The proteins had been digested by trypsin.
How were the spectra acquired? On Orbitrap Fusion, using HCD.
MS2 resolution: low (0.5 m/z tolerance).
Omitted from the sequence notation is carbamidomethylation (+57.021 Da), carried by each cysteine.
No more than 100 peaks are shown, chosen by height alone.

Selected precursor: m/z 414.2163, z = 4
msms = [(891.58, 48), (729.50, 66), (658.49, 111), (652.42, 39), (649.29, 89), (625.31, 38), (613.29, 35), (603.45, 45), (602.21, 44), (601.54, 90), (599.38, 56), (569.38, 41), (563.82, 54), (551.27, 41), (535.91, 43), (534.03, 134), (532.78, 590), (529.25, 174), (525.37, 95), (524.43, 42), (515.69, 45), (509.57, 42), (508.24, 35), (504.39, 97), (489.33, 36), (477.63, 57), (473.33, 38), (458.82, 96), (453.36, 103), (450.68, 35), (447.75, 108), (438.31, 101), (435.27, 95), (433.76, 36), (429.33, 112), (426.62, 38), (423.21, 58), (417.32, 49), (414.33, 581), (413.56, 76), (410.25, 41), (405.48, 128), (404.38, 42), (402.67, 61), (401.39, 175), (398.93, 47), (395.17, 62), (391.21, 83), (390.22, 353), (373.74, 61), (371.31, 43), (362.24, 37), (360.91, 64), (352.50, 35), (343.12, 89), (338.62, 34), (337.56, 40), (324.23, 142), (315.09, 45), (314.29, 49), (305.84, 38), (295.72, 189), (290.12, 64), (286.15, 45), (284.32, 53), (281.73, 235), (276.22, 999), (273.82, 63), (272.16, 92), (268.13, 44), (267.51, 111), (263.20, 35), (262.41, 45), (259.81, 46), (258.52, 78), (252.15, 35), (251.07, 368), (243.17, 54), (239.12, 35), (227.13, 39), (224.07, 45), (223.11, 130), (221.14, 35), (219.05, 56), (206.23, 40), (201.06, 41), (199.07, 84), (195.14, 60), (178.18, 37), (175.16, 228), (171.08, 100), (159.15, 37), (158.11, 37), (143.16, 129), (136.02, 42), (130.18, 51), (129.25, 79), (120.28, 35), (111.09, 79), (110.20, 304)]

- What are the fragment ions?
  175.16 is y1 +R, 551.27 is y4 +GYR, 276.22 is y4++, 390.22 is y6++ +ID, 447.75 is y7++ +D, 504.39 is y8++ +L, 532.78 is y9++ +G, 601.54 is y10++ +H, 401.39 is y10+++, 251.07 is b2 +HL, 453.36 is b4 +TT, 295.72 is b5++ +H, 438.31 is b8++ +GLD, 649.29 is y5-NH3, 223.11 is a2, 324.23 is a3 or b6++, 435.27 is b4-H2O or y11+++, 110.20 is immonium H, 136.02 is immonium Y

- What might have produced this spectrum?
    HLTTHGLDIDGYRR: very high, 99%